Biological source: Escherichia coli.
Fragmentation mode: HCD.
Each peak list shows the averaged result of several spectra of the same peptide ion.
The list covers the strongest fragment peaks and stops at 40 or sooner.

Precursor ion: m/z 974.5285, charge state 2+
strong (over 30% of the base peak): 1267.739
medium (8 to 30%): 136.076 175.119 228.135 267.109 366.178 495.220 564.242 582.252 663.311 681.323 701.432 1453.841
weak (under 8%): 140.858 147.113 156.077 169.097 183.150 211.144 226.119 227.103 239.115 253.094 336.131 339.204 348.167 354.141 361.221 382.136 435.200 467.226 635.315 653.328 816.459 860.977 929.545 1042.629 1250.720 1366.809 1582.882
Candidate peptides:
1) LDHESVPQLIDNLLSVR | 0.99
Mods: none
Elemental formula: C85H142N24O28
Calculated mass: 1947.0425 Da
Intensity explained: 88%
Cleavages seen: 10 of 16
Assignments:
y1	175.119
y3	361.221
y6	701.432
y7	816.459
y8	929.545
y9	1042.629
y11	1267.739
y12	1366.809
y13	1453.841
y14	1582.882
b3	366.178
b4	495.220
b5	582.252
b6	681.323
y11-NH3	1250.720
b3-H2O	348.167
b5-H2O	564.242
b6-H2O	663.311
a4	467.226
a6	653.328
PQ internal	226.119
NL internal	228.135
HE-CO internal	239.115
DH internal	253.094
HE internal	267.109
HES-H2O internal	336.131
PQL internal	339.204
HES internal	354.141
DHE internal	382.136